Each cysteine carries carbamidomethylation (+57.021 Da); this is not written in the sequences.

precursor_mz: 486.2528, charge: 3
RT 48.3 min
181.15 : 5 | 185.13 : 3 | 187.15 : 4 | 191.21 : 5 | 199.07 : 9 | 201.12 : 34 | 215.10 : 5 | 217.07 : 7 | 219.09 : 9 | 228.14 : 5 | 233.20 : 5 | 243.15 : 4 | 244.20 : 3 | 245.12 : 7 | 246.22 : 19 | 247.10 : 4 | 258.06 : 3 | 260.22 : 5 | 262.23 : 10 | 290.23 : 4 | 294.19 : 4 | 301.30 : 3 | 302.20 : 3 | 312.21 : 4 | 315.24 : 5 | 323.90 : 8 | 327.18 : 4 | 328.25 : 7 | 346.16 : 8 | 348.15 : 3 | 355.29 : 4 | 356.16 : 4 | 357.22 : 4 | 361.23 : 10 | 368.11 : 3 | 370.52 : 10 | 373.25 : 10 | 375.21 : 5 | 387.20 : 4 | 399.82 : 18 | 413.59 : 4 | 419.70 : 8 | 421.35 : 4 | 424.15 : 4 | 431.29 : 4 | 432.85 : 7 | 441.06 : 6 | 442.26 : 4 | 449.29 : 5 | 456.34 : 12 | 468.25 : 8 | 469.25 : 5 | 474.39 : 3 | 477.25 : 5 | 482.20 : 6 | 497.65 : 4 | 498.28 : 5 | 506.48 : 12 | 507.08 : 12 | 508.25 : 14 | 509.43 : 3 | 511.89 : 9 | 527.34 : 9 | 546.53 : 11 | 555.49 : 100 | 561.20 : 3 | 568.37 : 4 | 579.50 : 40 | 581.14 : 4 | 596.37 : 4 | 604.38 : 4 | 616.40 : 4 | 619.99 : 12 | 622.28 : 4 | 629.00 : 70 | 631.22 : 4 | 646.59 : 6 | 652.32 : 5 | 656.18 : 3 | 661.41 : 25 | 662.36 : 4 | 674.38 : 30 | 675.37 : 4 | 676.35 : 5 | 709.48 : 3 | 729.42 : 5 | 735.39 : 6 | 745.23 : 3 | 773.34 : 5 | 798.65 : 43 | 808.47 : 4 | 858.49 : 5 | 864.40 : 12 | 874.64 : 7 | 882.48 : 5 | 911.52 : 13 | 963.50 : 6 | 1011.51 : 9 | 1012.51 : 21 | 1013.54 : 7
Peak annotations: 246.22 is y2 | 375.21 is y3 | 604.38 is y5 | 661.41 is y6 | 798.65 is y7 | 399.82 is y7(2+) | 911.52 is y8 | 456.34 is y8(2+) | 1012.51 is y9 | 507.08 is y9(2+) | 555.49 is y10(2+) | 629.00 is y11(2+) | 419.70 is y11(3+) | 201.12 is b2 | 619.99 is y11-H2O(2+) | 546.53 is b5 or y10-H2O(2+) | 662.36 is y6+i | 1013.54 is y9+i
Sequence: SLFPTIHGNDEVK
P(correct): 99%
Calculated monoisotopic mass: 1455.7358 Da | Intensity explained: 45% | Cleavages seen: 9 of 12 | Protein: DNA replication licensing factor MCM6 (Mcm6, P97311) | Protein's organism: Mus musculus | Termini: one end was not made by the enzyme | Stretches of unproven order: S1-L2, N9-D10, V12-K13

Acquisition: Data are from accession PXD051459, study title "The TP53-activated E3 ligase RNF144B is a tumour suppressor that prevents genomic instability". Sample source (organism): Mus musculus. Sample conditions: material: oncogene-expressing (E1A, HRas G12V) mouse embryonic fibroblasts; genotype: Rnf144b knockdown (shRNA); medium: DMEM with 10% FBS. The proteins had been digested by trypsin. Peptides were fragmented with HCD and the spectra were recorded on Orbitrap Eclipse. Fragments were measured at unit resolution, so match them within 0.5 m/z.